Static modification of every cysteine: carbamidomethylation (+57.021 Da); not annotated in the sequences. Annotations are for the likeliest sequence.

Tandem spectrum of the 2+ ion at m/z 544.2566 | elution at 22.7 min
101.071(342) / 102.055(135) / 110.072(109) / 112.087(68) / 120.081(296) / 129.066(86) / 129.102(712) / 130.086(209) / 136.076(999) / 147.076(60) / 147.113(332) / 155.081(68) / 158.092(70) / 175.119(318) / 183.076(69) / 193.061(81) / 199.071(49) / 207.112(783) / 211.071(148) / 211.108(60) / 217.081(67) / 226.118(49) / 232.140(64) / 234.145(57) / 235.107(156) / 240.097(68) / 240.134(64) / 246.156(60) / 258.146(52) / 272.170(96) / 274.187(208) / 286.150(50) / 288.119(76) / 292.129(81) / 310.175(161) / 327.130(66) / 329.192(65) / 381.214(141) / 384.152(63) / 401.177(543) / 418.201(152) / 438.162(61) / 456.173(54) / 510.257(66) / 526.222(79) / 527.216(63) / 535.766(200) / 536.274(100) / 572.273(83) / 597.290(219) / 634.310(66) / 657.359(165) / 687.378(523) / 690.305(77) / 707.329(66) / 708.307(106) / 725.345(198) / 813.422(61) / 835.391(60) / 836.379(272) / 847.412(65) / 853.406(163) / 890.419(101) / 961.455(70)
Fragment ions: 136.08 -> imm. Y, 207.11 -> a2, 129.10 -> y1-H2O, 101.07 -> imm. Q, 147.11 -> y1, 836.38 -> y7-NH3, 597.29 -> y5, 130.09 -> y1-NH3, 725.35 -> y6, 853.41 -> y7, 310.18 -> y2, 235.11 -> b2, 418.20 -> y7-H2O++, 381.21 -> y3, 102.06 -> imm. E, 288.12 -> internal SEA, 707.33 -> y6-H2O, 510.26 -> y4, 835.39 -> y7-H2O
Proposed sequence: AYQQSEAYK
Confidence: very strong
Formula: C48H70N12O17
Theoretical neutral mass: 1086.4982 Da
Cleavages seen: 7 of 8
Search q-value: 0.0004
Observed mass: 1086.499 Da
Residues whose order the peaks leave open: A1-Y2

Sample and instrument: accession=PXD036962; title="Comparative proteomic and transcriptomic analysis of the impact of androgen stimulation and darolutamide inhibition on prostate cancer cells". The biological material was derived from Homo sapiens. Sample details: strain: VCaP; material: prostate cancer cell line. Digestion: trypsin. Spectra were recorded on Q Exactive Plus using HCD fragmentation.